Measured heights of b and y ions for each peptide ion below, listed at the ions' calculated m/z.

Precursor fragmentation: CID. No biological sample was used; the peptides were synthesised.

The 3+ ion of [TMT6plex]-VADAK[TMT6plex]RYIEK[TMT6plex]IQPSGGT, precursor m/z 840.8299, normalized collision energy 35
-----
1. (329.239) 6 "b1"
2. (400.276) 6 "b2"
3. (418.193) 10 "y5"
4. (472.302) 1 "b5^2"
5. (515.303) 44 "b3"
6. (546.252) 2 "y6"
7. (550.353) 7 "b6^2"
8. (573.322) 2 "y9^2"
9. (586.340) 5 "b4"
10. (629.864) 5 "y10^2"
11. (631.885) 3 "b7^2"
12. (659.336) 12 "y7"
13. (688.427) 8 "b8^2"
14. (711.396) 1 "y11^2"
15. (752.948) 30 "b9^2"
16. (789.446) 11 "y12^2"
17. (931.577) 18 "b10^2"
18. (943.598) 5 "b5"
19. (968.075) 4 "y13^2"
20. (988.119) 21 "b11^2"
21. (1003.594) 100 "y14^2"
22. (1016.594) 14 "y8"
23. (1052.148) 54 "b12^2"
24. (1061.107) 3 "y15^2"
25. (1096.626) 19 "y16^2"
26. (1099.699) 1 "b6"
27. (1100.675) 2 "b13^2"
28. (1144.191) 2 "b14^2"
29. (1145.636) 14 "y9"
30. (1172.701) 2 "b15^2"
31. (1258.720) 2 "y10"
32. (1421.784) 3 "y11"
33. (1504.889) 3 "b9"
-----

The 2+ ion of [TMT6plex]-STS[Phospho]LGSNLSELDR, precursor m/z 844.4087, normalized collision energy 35
-----
1. (290.146) 4 "y2"
2. (317.202) 12 "b1"
3. (403.230) 22 "y3"
4. (418.250) 13 "b2"
5. (532.273) 12 "y4"
6. (585.248) 5 "b3"
7. (619.305) 24 "y5"
8. (686.311) 2 "y12^2"
9. (698.332) 3 "b4"
10. (732.389) 18 "y6"
11. (755.354) 27 "b5"
12. (846.432) 1 "y7"
13. (933.464) 25 "y8"
14. (956.429) 9 "b7"
15. (990.485) 78 "y9"
16. (1069.513) 18 "b8"
17. (1103.569) 100 "y10"
18. (1156.545) 2 "b9"
19. (1270.568) 6 "y11"
20. (1285.587) 9 "b10"
21. (1371.615) 15 "y12"
22. (1398.672) 12 "b11"
23. (1513.698) 33 "b12"
-----

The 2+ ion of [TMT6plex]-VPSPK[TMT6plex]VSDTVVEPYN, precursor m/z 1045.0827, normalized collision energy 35
-----
1. (329.239) 8 "b1"
2. (393.177) 5 "y3"
3. (513.323) 3 "b3"
4. (522.219) 3 "y4"
5. (610.376) 1 "b4"
6. (621.288) 2 "y5"
7. (634.884) 27 "b8^2"
8. (685.408) 44 "b9^2"
9. (734.942) 23 "b10^2"
10. (740.398) 1 "y11^2"
11. (784.477) 39 "b11^2"
12. (788.925) 3 "y12^2"
13. (832.441) 7 "y13^2"
14. (848.998) 100 "b12^2"
15. (880.967) 10 "y14^2"
16. (897.524) 17 "b13^2"
17. (936.431) 5 "y8"
18. (967.634) 7 "b5"
19. (979.056) 54 "b14^2"
20. (1023.463) 14 "y9"
21. (1066.703) 3 "b6"
22. (1122.531) 1 "y10"
23. (1153.734) 3 "b7"
24. (1268.761) 14 "b8"
25. (1369.809) 8 "b9"
26. (1468.878) 7 "b10"
27. (1567.946) 9 "b11"
28. (1576.842) 2 "y12"
29. (1696.989) 15 "b12"
30. (1760.927) 10 "y14"
-----

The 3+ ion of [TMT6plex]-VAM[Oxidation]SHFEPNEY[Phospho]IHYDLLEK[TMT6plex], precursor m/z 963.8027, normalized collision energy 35
-----
1. (329.239) 2 "b1"
2. (376.276) 25 "y1"
3. (386.205) 1 "b5^2"
4. (400.276) 5 "b2"
5. (459.739) 2 "b6^2"
6. (505.318) 22 "y2"
7. (524.260) 5 "b7^2"
8. (547.311) 5 "b3"
9. (572.787) 2 "b8^2"
10. (573.821) 9 "y7^2"
11. (618.402) 21 "y3"
12. (629.808) 4 "b9^2"
13. (630.363) 4 "y8^2"
14. (634.343) 4 "b4"
15. (694.329) 9 "b10^2"
16. (731.486) 33 "y4"
17. (751.878) 10 "y9^2"
18. (771.402) 11 "b5"
19. (815.844) 24 "b11^2"
20. (816.400) 18 "y10^2"
21. (846.513) 41 "y5"
22. (872.386) 34 "b12^2"
23. (873.421) 19 "y11^2"
24. (918.471) 12 "b6"
25. (921.947) 100 "y12^2"
26. (940.916) 20 "b13^2"
27. (986.469) 2 "y13^2"
28. (1009.577) 45 "y6"
29. (1022.447) 20 "b14^2"
30. (1047.513) 55 "b7"
31. (1060.003) 8 "y14^2"
32. (1079.961) 32 "b15^2"
33. (1128.532) 10 "y15^2"
34. (1136.503) 20 "b16^2"
35. (1144.566) 5 "b8"
36. (1146.636) 36 "y7"
37. (1172.048) 3 "y16^2"
38. (1193.045) 11 "b17^2"
39. (1245.566) 4 "y17^2"
40. (1257.566) 13 "b18^2"
41. (1258.609) 9 "b9"
42. (1259.720) 12 "y8"
43. (1281.085) 3 "y18^2"
44. (1387.651) 5 "b10"
45. (1502.749) 2 "y9"
46. (1630.681) 2 "b11"
47. (1743.765) 4 "b12"
48. (1745.835) 1 "y11"
49. (1842.888) 2 "y12"
-----

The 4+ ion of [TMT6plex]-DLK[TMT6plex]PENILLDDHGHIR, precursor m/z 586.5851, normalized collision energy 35
-----
1. (175.119) 3 "y1"
2. (241.645) 1 "y4^2"
3. (288.203) 4 "y2"
4. (310.175) 43 "y5^2"
5. (345.197) 7 "b1"
6. (359.193) 10 "y9^3"
7. (367.688) 27 "y6^2"
8. (408.273) 37 "b3^2"
9. (425.262) 16 "y3"
10. (434.902) 1 "y11^3"
11. (456.800) 1 "b4^2"
12. (458.281) 3 "b2"
13. (477.916) 26 "y12^3"
14. (482.283) 53 "y4"
15. (538.286) 6 "y9^2"
16. (578.342) 100 "b6^2"
17. (594.828) 1 "y10^2"
18. (619.342) 16 "y5"
19. (621.352) 11 "b12^3"
20. (629.353) 4 "y14^3"
21. (634.884) 63 "b7^2"
22. (640.359) 11 "b13^3"
23. (651.849) 1 "y11^2"
24. (667.048) 13 "y15^3"
25. (686.046) 14 "b14^3"
26. (691.426) 38 "b8^2"
27. (716.371) 2 "y12^2"
28. (723.740) 14 "b15^3"
29. (734.369) 10 "y6"
30. (747.968) 11 "b9^2"
31. (764.897) 4 "y13^2"
32. (805.482) 65 "b10^2"
33. (815.539) 3 "b3"
34. (849.396) 20 "y7"
35. (862.995) 37 "b11^2"
36. (960.036) 2 "b13^2"
37. (962.480) 16 "y8"
38. (1075.564) 3 "y9"
-----

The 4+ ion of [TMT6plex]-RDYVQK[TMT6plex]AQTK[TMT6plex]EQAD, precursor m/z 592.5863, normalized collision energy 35
-----
1. (193.639) 3 "b1^2"
2. (251.153) 16 "b2^2"
3. (333.140) 3 "y3"
4. (382.219) 1 "b4^2"
5. (386.271) 3 "b1"
6. (416.920) 4 "b6^3"
7. (501.298) 4 "b2"
8. (516.968) 3 "b9^3"
9. (623.016) 1 "y12^3"
10. (624.877) 5 "b6^2"
11. (636.054) 24 "b10^3"
12. (660.395) 5 "b7^2"
13. (661.358) 4 "y13^3"
14. (664.362) 10 "b3"
15. (679.068) 43 "b11^3"
16. (721.755) 46 "b12^3"
17. (724.425) 4 "b8^2"
18. (738.925) 100 "y9^2"
19. (745.434) 5 "b13^3"
20. (763.430) 3 "b4"
21. (774.949) 3 "b9^2"
22. (802.954) 3 "y10^2"
23. (819.441) 5 "y5"
24. (852.488) 3 "y11^2"
25. (891.489) 1 "b5"
26. (920.489) 6 "y6"
27. (934.020) 19 "y12^2"
28. (991.533) 1 "y13^2"
29. (1018.099) 1 "b11^2"
30. (1048.547) 1 "y7"
31. (1119.584) 3 "y8"
-----

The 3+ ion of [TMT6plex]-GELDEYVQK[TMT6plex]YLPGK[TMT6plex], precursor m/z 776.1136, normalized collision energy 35
-----
1. (376.276) 14 "y1"
2. (416.234) 8 "b2"
3. (433.297) 4 "y2"
4. (529.318) 7 "b3"
5. (530.350) 80 "y3"
6. (582.381) 6 "y6^2"
7. (643.434) 18 "y4"
8. (644.345) 43 "b4"
9. (646.411) 13 "y7^2"
10. (695.945) 9 "y8^2"
11. (760.922) 22 "b9^2"
12. (806.497) 13 "y5"
13. (841.998) 84 "y10^2"
14. (898.995) 100 "b11^2"
15. (899.511) 17 "y11^2"
16. (936.451) 9 "b6"
17. (947.522) 1 "b12^2"
18. (956.053) 10 "y12^2"
19. (976.032) 3 "b13^2"
20. (1020.575) 3 "y13^2"
21. (1035.520) 6 "b7"
22. (1163.755) 6 "y6"
23. (1291.814) 2 "y7"
24. (1796.984) 2 "b11"
25. (1798.015) 2 "y11"
-----